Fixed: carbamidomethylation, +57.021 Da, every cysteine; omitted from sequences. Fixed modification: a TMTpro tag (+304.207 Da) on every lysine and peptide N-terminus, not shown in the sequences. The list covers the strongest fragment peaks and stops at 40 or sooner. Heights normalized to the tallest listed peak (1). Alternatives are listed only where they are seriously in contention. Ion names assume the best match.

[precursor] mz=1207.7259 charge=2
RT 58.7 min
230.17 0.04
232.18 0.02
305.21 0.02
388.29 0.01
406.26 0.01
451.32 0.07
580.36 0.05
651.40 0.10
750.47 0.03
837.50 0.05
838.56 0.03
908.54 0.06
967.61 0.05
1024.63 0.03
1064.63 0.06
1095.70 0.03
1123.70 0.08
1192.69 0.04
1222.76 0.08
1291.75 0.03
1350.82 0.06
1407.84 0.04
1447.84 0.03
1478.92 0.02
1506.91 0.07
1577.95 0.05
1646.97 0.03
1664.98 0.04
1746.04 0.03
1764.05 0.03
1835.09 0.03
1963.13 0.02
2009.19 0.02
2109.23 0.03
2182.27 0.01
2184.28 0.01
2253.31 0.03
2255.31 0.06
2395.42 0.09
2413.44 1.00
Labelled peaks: 451.32 is y1 +K; 580.36 is y2 +E; 651.40 is y3 +A; 750.47 is y4 +V; 837.50 is y5 +S; 908.54 is y6 +A; 1064.63 is y8 +GV; 1192.69 is y9 +Q; 1291.75 is y10 +V; 1447.84 is y12 +GV; 2009.19 is y14 +KE; 406.26 is b1 +T; 838.56 is b2 +K; 967.61 is b3 +E; 1024.63 is b4 +G; 1123.70 is b5 +V; 1222.76 is b6 +V; 1350.82 is b7 +Q; 1407.84 is b8 +G; 1506.91 is b9 +V; 1577.95 is b10 +A; 1664.98 is b11 +S; 1764.05 is b12 +V; 1835.09 is b13 +A; 1646.97 is b11-H2O; 1746.04 is b12-H2O; 1095.70 is a5; 1478.92 is a9; 305.21 is intact tag
Assignment: TKEGVVQGVASVAEK (99%)
Monoisotopic mass: 2413.4362 Da | Precursor mass error: +0.4 ppm | Bond coverage: 14 of 14 | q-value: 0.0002 | Protein: Beta-synuclein (Sncb, Q63754) | Position in protein: 44-58 | Organism: Rattus norvegicus | Measured neutral mass: 2413.437 Da | Residues whose order the peaks leave open: none

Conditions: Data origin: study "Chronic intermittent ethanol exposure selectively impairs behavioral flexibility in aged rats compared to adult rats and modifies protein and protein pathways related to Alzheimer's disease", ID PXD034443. Origin (species): Rattus norvegicus. Conditions of this sample: material: hippocampus; time: aged (70 weeks old at start); tmt mix: ethanol gavage and water gavage rats; fraction: 8. The digesting enzyme was trypsin. Instrument used: Q Exactive HF.